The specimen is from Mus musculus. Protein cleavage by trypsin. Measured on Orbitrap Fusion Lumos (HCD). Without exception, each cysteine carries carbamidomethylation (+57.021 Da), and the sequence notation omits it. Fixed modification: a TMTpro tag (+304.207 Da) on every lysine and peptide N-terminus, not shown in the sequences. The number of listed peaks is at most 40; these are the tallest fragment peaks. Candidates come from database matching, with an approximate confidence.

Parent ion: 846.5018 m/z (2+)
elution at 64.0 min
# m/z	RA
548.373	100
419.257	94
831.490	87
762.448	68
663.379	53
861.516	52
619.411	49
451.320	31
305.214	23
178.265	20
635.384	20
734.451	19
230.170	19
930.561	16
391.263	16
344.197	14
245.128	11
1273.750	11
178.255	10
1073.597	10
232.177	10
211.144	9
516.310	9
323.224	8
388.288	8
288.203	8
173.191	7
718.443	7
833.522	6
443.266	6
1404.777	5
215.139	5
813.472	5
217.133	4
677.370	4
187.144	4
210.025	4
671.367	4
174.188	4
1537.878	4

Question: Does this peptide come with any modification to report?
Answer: No, nothing to report.

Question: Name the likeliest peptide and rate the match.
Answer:
1. NPFVVPDAPK (99%)

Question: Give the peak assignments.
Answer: y(1)+ (451.320); y(2)+ (548.373); y(3)+ (619.411); y(5)+ (831.490); y(6)+ (930.561); y(9)+ (1273.750); b(1)+ (419.257); b(2)+ (516.310); b(3)+ (663.379); b(4)+ (762.448); b(5)+ (861.516); b(7)+ (1073.597); y(5)-H2O+ (813.472); a(1)+ (391.263); a(3)+ (635.384); a(4)+ (734.451); a(5)+ (833.522); int. PF-CO (217.133); int. PF (245.128); int. PFV (344.197); int. PFVV (443.266); tag ion (305.214)

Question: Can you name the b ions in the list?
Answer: b1, b2, b3, b4, b5 and b7.

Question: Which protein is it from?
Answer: Titin (Ttn, A2ASS6), residues 24521 to 24530.